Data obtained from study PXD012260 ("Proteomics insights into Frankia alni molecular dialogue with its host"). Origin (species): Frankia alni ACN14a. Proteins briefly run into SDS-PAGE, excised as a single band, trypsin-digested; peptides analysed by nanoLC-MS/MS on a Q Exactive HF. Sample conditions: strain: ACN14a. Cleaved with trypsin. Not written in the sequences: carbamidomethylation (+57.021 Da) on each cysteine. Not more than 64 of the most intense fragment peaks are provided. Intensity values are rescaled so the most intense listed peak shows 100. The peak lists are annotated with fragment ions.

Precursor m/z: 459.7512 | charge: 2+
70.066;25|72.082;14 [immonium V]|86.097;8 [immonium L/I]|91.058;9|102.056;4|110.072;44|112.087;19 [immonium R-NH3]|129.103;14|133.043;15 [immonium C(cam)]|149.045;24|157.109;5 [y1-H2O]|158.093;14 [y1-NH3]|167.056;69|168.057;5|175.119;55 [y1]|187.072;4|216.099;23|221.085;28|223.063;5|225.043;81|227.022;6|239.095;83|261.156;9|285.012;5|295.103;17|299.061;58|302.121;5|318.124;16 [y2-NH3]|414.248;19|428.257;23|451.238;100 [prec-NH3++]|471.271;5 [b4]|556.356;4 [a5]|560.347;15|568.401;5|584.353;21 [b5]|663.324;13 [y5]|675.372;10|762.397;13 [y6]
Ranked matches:
1. RVQSLCR, almost certain, 99%
Modified residues: only the fixed ones; Chemical formula: C36H67N15O11S; Intensity explained: 34%; Measured neutral mass: 917.488 Da; Order not fixed by the main ion series: Q3-S4